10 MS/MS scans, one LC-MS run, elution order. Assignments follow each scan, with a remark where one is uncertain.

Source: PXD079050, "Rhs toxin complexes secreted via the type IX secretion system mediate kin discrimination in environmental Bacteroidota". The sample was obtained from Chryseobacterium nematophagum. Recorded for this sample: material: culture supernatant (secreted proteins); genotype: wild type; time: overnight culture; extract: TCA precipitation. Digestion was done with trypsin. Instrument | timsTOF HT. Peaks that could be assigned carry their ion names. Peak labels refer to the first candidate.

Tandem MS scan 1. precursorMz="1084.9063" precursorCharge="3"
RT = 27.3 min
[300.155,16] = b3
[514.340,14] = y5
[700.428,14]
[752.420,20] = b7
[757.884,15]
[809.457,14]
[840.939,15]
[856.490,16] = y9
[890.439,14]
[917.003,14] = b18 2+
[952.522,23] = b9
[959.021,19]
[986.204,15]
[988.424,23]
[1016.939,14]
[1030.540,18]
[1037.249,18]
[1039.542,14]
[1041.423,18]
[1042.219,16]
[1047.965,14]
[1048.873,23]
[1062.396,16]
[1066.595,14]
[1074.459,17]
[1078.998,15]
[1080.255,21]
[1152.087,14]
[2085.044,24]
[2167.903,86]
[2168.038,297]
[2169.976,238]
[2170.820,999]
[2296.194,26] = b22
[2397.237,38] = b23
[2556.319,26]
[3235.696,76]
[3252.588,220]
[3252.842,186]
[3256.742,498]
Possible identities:
1. VAEPVKQEAPKPVEAASTQTYATGTPSPAAKK - 0.60
2. something unlisted - 0.40

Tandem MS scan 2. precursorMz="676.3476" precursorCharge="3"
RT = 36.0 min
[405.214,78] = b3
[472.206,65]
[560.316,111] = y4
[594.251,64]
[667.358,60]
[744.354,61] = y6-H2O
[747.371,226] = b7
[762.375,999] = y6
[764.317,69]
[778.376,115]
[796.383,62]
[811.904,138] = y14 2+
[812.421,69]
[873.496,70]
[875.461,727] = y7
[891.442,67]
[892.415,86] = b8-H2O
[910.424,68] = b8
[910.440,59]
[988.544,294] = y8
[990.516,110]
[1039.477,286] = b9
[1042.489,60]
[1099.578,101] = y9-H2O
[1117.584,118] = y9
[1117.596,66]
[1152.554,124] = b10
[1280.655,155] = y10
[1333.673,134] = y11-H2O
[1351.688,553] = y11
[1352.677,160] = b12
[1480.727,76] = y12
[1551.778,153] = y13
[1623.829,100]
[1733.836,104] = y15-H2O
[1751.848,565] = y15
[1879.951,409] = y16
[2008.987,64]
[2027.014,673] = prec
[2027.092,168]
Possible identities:
1. FKEAAEAYEILSDEQKR - 0.99
Mods: none
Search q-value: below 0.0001

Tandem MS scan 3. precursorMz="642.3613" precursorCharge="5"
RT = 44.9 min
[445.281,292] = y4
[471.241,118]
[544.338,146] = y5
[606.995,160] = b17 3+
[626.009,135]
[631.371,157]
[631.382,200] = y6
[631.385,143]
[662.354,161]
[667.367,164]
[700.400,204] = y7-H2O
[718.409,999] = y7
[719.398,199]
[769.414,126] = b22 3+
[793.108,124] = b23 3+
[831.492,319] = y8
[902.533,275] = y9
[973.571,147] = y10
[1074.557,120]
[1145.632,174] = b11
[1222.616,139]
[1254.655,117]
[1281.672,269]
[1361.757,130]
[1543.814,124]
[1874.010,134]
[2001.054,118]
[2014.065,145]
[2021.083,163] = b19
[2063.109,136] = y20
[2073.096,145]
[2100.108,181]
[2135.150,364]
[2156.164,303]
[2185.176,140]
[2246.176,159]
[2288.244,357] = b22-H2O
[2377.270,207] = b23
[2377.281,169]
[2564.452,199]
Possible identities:
1. NKPHLNIGTIGHVDHGKTTLTAAISSVLANK - 0.90
Mods: none
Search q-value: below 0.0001

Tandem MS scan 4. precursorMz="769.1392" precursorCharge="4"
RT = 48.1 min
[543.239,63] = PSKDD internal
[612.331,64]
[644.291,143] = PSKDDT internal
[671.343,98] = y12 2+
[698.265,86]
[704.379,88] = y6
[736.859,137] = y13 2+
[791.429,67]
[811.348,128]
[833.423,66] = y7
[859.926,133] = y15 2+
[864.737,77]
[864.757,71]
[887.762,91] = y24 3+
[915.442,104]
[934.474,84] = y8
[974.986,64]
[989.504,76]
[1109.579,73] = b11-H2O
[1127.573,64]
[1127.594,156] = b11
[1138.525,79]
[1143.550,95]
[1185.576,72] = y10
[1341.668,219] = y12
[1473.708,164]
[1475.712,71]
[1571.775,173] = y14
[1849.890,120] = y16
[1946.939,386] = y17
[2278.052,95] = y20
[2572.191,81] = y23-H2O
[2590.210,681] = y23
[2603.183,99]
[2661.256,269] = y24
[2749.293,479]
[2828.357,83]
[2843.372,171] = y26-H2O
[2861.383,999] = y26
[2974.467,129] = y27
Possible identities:
1. VILSAPSKDDTPMFVMGVNHTELTDDIK - 0.99
Mods: none
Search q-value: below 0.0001

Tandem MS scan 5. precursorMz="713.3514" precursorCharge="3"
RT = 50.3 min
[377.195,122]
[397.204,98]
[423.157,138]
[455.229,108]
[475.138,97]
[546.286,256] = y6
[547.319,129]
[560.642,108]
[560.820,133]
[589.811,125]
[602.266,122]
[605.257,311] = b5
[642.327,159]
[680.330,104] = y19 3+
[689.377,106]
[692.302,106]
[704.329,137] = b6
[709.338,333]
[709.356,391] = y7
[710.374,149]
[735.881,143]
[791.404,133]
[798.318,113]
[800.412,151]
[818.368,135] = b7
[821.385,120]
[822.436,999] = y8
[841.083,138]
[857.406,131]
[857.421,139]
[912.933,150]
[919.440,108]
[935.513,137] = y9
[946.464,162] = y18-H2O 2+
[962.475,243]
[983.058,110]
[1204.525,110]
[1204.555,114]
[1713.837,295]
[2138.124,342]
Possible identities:
1. VEFNDVNVDNGILYAVGGDK - 0.90
Mods: none
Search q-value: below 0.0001

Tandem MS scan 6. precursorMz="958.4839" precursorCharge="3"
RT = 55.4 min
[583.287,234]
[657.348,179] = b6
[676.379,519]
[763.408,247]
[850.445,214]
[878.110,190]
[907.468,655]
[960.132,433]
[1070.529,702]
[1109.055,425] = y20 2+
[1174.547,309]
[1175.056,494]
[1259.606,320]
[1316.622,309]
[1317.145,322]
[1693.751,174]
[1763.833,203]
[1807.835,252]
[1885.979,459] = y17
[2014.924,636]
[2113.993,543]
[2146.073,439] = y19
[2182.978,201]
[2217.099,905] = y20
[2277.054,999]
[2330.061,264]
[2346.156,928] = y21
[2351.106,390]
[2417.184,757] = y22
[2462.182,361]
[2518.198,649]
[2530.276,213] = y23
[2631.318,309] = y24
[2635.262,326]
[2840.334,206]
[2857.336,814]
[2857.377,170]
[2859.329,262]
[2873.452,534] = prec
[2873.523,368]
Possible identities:
1. EITLAEAEMPGLMAIREEYGPSQPLK - 0.90
Mods: none
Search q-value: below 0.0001
Further peaks fit a co-eluting peptide: MLNGLAYVSYHTNDNLYGSSPYGALR [z=3] - 676.38: y6 | 763.41: y7 | 850.45: y8 | 907.47: y9 | 1070.53: y10 | 2014.92: y18 | 2113.99: y19 | 2277.05: y20 | 2518.20: y23

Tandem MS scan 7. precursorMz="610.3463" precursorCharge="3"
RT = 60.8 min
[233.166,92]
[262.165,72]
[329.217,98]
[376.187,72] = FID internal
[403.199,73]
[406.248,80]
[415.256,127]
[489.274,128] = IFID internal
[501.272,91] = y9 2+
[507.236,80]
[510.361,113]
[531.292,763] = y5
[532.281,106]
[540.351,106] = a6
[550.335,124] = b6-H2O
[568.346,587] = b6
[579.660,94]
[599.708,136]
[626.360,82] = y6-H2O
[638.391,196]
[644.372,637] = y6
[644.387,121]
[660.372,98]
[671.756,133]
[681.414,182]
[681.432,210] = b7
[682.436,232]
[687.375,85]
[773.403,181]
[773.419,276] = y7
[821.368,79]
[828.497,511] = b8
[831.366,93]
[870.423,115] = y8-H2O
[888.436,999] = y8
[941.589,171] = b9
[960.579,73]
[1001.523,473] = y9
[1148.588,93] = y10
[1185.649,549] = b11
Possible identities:
1. AKSPAIIFIDEIDAIGR - 0.90
Mods: none
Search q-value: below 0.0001

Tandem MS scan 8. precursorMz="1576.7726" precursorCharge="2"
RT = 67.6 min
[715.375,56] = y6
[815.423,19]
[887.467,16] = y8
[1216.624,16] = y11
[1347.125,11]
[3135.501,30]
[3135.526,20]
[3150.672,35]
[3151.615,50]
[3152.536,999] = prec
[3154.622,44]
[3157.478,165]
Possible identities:
1. GILSMANSGPNTNGSQFFITEVATPWLDGK - 0.60
2. something unlisted - 0.40

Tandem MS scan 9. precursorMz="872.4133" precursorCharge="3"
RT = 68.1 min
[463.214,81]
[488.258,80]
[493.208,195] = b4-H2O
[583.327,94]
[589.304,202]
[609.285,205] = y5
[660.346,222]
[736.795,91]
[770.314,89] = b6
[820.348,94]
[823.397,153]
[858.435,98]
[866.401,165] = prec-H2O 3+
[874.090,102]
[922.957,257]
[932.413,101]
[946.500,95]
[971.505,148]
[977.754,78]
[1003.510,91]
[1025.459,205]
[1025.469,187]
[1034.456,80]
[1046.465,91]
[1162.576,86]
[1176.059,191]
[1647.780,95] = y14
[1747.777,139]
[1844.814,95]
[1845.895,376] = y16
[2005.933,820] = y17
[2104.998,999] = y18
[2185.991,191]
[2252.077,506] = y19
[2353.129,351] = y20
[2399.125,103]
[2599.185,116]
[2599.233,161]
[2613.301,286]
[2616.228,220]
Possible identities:
1. DFTFVC[Carbamidomethyl]PTELHAFQEALGEFEK - 0.90
Mods: carbamidomethylation on C6
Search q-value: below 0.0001

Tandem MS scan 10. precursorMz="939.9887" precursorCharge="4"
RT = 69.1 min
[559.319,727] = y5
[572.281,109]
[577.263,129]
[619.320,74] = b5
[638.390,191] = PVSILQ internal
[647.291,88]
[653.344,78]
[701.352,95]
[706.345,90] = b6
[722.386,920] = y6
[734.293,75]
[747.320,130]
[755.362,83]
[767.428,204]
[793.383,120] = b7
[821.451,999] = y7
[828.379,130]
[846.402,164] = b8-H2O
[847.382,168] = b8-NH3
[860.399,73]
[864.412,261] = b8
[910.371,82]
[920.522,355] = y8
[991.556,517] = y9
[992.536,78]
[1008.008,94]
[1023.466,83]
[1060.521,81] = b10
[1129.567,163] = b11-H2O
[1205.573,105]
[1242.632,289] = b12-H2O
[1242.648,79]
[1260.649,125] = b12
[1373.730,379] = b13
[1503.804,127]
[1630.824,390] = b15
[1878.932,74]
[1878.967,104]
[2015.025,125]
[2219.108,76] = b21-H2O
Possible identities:
1. YVELNSSAPVSILQEIYGTTATAQDIAVVYPSSLR picked at isotope +1 - 0.90
Mods: none